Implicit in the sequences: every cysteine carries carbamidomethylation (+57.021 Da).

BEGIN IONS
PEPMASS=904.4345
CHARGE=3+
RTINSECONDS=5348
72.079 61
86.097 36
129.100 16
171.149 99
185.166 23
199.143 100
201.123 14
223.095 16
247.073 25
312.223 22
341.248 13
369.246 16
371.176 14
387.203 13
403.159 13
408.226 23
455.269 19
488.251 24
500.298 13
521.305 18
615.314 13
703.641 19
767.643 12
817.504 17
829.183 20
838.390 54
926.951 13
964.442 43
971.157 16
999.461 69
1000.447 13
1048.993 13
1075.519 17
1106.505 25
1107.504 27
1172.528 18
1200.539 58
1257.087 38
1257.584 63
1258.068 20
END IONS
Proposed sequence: VVIGMDVAASEFYGEDKTYDLNFK
Reliability: 90%
Formula: C123H183N27O40S
Theoretical neutral mass: 2710.2836 Da
Precursor error: -0.7 ppm
Intensity explained: 66%
Protein: phosphopyruvate hydratase (L484_003561, W9RDF9)
Position in protein: 245-268
Precursor neutral mass: 2710.282 Da
Order not fixed by the main ion series: A8-D20, N22-K24
Assigned peaks: 199.14 (b2+); 171.15 (a2+); 999.46 (y17++); 1257.58 (y22++ isotope); 72.08 (V immonium); 1200.54 (y21++); 838.39 (y22+++); 1257.09 (y22++); 86.10 (L/I immonium); 247.07 (int(MD)); 1106.51 (y19++); 408.23 (y3+); 312.22 (b3+); 521.31 (y4+); 129.10 (y1-H2O+); 369.25 (b4+); 1048.99 (y18++); 615.31 (b6+); 500.30 (b5+)

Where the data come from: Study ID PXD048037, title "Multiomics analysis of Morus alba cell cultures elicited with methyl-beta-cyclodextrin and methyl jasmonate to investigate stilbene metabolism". Source organism: Morus alba. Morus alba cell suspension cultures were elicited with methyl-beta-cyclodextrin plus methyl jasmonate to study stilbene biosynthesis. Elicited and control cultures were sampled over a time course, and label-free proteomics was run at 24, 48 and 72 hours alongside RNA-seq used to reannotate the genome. Conditions of this sample: material: suspension culture cells; extract: total protein, phenol extraction, tryptic digest. The digestion used trypsin. The instrument was 6550 iFunnel Q-TOF LC/MS, and the fragmentation method was CID.